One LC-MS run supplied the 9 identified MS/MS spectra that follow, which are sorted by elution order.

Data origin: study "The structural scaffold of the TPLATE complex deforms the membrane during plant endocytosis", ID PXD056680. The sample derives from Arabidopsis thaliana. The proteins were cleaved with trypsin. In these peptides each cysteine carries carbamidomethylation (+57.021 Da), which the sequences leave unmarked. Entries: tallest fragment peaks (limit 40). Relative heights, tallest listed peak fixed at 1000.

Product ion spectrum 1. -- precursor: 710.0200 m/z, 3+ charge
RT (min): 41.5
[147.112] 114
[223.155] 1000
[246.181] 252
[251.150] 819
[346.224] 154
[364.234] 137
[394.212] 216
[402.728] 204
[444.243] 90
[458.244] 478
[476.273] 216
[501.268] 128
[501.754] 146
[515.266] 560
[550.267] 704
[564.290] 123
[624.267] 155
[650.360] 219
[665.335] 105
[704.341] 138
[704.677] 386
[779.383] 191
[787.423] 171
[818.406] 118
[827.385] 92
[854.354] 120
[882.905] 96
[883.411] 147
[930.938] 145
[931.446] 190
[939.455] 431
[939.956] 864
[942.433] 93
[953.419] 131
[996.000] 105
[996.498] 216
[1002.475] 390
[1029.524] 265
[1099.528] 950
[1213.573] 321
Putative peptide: HILATNHQNPPQADDTEVK
Confidence: 99%
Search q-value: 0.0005 | Neutral mass: 2127.038 Da
Annotation: y1 at 147.11, a2 at 223.16, y2 at 246.18, b2 at 251.15, b3-H2O at 346.22, b3 at 364.23, b7 2+ at 394.21, b8 2+ at 458.24, y4 at 476.27, b9 2+ at 515.27, y10 2+ at 550.27, internal PPQADD at 624.27, b6 at 650.36, precursor-NH3 3+ at 704.34, b7 at 787.42, y16 2+ at 882.91, y16 2+ 13C at 883.41, y17-NH3 2+ at 930.94, y17-NH3 2+ 13C at 931.45, y17 2+ at 939.46, y17 2+ 13C at 939.96, y18 2+ at 996.00, y18 2+ 13C at 996.50, y9 at 1002.48, b9 at 1029.52, y10 at 1099.53, y11 at 1213.57

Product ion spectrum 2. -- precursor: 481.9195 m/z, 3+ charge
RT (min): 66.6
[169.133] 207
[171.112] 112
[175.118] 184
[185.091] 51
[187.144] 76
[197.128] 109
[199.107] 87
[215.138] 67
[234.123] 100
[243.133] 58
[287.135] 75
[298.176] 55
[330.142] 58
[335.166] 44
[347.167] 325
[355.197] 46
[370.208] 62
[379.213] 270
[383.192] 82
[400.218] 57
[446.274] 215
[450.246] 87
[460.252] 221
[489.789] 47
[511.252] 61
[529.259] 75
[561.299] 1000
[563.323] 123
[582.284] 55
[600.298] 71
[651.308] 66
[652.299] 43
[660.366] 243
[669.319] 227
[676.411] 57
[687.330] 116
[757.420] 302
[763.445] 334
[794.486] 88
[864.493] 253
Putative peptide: QSALEASPVTIGDR
Confidence: 99%
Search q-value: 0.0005 | Neutral mass: 1442.737 Da
Annotation: internal PV-CO at 169.13, internal IG at 171.11, y1 at 175.12, internal SP at 185.09, internal TI-CO at 187.14, internal PV at 197.13, internal TI at 215.14, internal LE at 243.13, b3 at 287.14, internal PVT at 298.18, y3-NH3 at 330.14, y3 at 347.17, internal ASPV at 355.20, y7-H2O 2+ at 370.21, y7 2+ at 379.21, b4-NH3 at 383.19, b4 at 400.22, y4 at 460.25, b5-H2O at 511.25, b5 at 529.26, y5 at 561.30, b6-H2O at 582.28, b6 at 600.30, y6 at 660.37, b7-H2O at 669.32, b7 at 687.33, y7 at 757.42

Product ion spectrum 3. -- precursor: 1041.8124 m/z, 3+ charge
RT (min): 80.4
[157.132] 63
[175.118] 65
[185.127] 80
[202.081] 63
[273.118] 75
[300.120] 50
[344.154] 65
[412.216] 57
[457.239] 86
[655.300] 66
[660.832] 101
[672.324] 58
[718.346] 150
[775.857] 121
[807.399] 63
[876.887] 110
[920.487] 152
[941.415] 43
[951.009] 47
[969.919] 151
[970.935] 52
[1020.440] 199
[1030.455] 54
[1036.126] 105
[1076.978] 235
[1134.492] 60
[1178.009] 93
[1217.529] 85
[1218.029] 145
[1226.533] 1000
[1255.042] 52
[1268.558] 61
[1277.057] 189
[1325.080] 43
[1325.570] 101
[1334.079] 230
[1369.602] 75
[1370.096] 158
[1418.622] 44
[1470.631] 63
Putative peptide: LASNANTPSDITGESDDDREDIFAAANSAR
Confidence: 99%
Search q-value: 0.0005 | Neutral mass: 3122.415 Da
Annotation: a2 at 157.13, y1 at 175.12, b2 at 185.13, internal SN at 202.08, internal ASN at 273.12, internal ASNA at 344.15, b5 at 457.24, b7-NH3 at 655.30, y12 2+ at 660.83, b7 at 672.32, y13 2+ at 718.35, y14 2+ at 775.86, y8 at 807.40, y16 2+ at 876.89, y9 at 920.49, y17 2+ at 941.42, y18 2+ at 969.92, y19 2+ at 1020.44, precursor-NH3 3+ at 1036.13, y20 2+ at 1076.98, y21 2+ at 1134.49, y22 2+ at 1178.01, y23-H2O 2+ at 1217.53, y23-NH3 2+ at 1218.03, y23 2+ at 1226.53, y24-NH3 2+ at 1268.56, y24 2+ at 1277.06, y25-H2O 2+ at 1325.08, y25-NH3 2+ at 1325.57, y25 2+ at 1334.08, y26 2+ at 1369.60, y26 2+ 13C at 1370.10

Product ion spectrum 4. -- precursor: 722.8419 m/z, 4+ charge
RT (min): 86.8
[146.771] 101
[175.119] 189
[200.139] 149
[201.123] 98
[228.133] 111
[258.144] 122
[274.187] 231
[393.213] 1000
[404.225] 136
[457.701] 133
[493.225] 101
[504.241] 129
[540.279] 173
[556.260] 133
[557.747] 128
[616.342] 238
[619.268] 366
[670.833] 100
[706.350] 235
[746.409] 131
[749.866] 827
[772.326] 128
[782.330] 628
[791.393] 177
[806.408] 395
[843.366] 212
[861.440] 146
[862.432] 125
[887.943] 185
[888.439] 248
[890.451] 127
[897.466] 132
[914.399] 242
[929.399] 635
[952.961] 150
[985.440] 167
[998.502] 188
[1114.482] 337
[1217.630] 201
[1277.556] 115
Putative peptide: EAFHDTAAAAEYISANDLHDTAAVASAR
Confidence: 98%
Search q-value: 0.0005 | Neutral mass: 2887.338 Da
Annotation: y1 at 175.12, internal IS at 201.12, internal VAS at 258.14, y4 at 404.23, b9 2+ at 457.70, b10 2+ at 493.23, b11 2+ at 557.75, y13 2+ at 670.83, y14 2+ at 706.35, y8 at 746.41, y15 2+ at 749.87, b7 at 772.33, y16 2+ at 806.41, b8 at 843.37, y9 at 861.44, y17 2+ at 887.94, y17 2+ 13C at 888.44, b9 at 914.40, b10 at 985.44, y10 at 998.50, b11 at 1114.48, b12 at 1277.56

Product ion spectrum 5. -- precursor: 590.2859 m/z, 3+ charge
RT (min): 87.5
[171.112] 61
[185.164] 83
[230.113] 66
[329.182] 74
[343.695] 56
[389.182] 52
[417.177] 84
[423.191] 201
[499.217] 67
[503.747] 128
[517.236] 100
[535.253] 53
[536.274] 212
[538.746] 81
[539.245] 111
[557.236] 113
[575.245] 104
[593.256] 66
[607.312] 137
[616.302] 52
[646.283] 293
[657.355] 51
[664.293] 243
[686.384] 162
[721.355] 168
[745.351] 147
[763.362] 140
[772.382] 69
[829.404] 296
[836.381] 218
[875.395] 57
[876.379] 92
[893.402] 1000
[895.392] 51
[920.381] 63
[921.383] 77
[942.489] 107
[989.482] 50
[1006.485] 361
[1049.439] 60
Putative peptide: ESAFSAAVLGDNALM(ox)EK
Confidence: 99%
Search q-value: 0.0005 | Neutral mass: 1767.836 Da
Annotation: internal AV at 171.11, internal SAA at 230.11, internal SAAV at 329.18, b4-H2O at 417.18, y3 at 423.19, y9 2+ at 503.75, y4 at 536.27, b6-H2O at 575.25, b6 at 593.26, y5 at 607.31, b7-H2O at 646.28, y6-CH4SO at 657.36, b7 at 664.29, y6 at 721.36, b8-H2O at 745.35, b8 at 763.36, y7-CH4SO at 772.38, y8-CH4SO at 829.40, y7 at 836.38, y8-H2O at 875.40, y8-NH3 at 876.38, y8 at 893.40, y9-CH4SO at 942.49, y9 at 1006.49

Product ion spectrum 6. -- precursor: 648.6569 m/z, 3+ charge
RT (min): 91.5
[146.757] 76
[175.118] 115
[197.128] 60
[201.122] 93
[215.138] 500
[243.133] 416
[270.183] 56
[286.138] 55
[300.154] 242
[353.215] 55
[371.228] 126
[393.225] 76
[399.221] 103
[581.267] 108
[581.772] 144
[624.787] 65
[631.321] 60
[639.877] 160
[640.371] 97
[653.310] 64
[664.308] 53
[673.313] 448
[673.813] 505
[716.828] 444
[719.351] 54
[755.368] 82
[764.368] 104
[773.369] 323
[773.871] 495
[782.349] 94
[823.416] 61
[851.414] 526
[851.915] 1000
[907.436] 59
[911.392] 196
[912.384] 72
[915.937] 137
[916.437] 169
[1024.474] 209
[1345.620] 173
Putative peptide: LEGVLSPSHLEEMEFAR
Confidence: 99%
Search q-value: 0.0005 | Neutral mass: 1942.949 Da
Annotation: y1 at 175.12, internal LS at 201.12, a2 at 215.14, b2 at 243.13, internal GVL at 270.18, internal EGV at 286.14, b3 at 300.15, a4 at 371.23, y3 at 393.23, b4 at 399.22, y9 2+ at 581.27, y9 2+ 13C at 581.77, y10 2+ at 624.79, y5 at 653.31, y11-H2O 2+ at 664.31, y11 2+ at 673.31, y11 2+ 13C at 673.81, y12 2+ at 716.83, y13-H2O 2+ at 764.37, y13 2+ at 773.37, y13 2+ 13C at 773.87, y6 at 782.35, y15 2+ at 851.41, y15 2+ 13C at 851.92, y7 at 911.39, y16 2+ at 915.94, y16 2+ 13C at 916.44, y8 at 1024.47, y11 at 1345.62

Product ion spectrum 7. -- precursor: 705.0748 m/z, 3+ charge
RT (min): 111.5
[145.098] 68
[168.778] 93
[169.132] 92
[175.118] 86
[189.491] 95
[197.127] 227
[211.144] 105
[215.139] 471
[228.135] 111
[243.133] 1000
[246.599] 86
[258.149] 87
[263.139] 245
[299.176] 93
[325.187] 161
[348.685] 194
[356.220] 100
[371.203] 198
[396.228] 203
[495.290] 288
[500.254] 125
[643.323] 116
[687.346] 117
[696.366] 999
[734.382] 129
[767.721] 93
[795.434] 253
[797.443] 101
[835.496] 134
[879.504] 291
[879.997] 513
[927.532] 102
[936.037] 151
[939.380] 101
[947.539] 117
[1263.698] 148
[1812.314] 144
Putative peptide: LELPVQAVLNLQVPVEHSK
Confidence: 90%
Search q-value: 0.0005 | Neutral mass: 2112.203 Da
Annotation: internal PV-CO at 169.13, internal PV at 197.13, internal LP at 211.14, a2 at 215.14, internal VQ at 228.14, b2 at 243.13, internal PVQ at 325.19, y6 2+ at 348.69, b3 at 356.22, y3 at 371.20, internal PVQAV at 495.29, y4 at 500.25, y6 at 696.37, y7 at 795.43, y16 2+ at 879.50, y17-NH3 2+ at 927.53, y17 2+ at 936.04, y11 at 1263.70

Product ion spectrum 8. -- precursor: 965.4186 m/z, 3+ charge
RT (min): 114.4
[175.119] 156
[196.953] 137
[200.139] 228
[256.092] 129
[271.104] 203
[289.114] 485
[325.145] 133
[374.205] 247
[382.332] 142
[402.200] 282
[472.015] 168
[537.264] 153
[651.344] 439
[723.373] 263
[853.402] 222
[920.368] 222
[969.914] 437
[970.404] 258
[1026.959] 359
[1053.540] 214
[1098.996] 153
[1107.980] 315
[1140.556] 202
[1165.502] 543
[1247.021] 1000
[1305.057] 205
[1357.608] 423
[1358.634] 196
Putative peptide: SSNIYDYLVDDDHGCSSISDFLSER
Confidence: 99%
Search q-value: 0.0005 | Neutral mass: 2893.234 Da
Annotation: y1 at 175.12, b3-H2O at 271.10, b3 at 289.11, a4 at 374.21, b4 at 402.20, y5 at 651.34, y7 at 853.40, y16 2+ at 920.37, y17 2+ at 969.91, y9 at 1053.54, y19-H2O 2+ at 1099.00, y19 2+ at 1107.98, y10 at 1140.56, y20 2+ at 1165.50, y21 2+ at 1247.02, y12 at 1357.61

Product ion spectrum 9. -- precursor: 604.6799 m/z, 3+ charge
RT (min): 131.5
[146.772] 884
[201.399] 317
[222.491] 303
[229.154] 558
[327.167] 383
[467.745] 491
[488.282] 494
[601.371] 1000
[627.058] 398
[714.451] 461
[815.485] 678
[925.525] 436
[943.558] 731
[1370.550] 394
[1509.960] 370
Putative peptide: LAELTNNIQTILEALR
Confidence: 90%
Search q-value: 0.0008 | Neutral mass: 1811.018 Da
Annotation: y4 at 488.28, y5 at 601.37, y6 at 714.45, y8 at 943.56